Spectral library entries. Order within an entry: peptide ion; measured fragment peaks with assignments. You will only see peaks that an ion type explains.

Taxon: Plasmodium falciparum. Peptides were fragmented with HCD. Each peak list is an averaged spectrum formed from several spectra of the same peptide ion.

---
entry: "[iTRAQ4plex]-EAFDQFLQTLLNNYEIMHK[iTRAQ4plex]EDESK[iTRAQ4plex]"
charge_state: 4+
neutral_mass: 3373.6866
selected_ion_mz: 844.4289
mz_values: [110.071, 136.076, 145.108, 212.103, 230.113, 291.215, 345.189, 378.247, 402.246, 489.280, 492.257, 507.288, 580.813, 607.284, 622.317, 646.333, 702.875, 703.377, 733.346, 735.344, 751.359, 848.927, 854.417, 882.412, 905.948, 995.496]
intensity_values: [9, 34, 20, 19, 9, 100, 10, 33, 16, 13, 16, 21, 14, 67, 10, 20, 11, 12, 8, 90, 14, 11, 15, 77, 16, 24]
annotation: ["immonium H", "immonium Y", "cleaved tag", "internal-QT-18", "internal-QT", "y1", "b2", "y2", "internal-K[iTRAQ4plex]E", "y3-18", "b3", "y3", "y7^2", "b4", "y4", "y8^2", "y9^2", "y9^2 13C", "y5-18", "b5", "y5", "y11^2", "a6", "b6", "y12^2", "b7"]
Reliability: high, 99%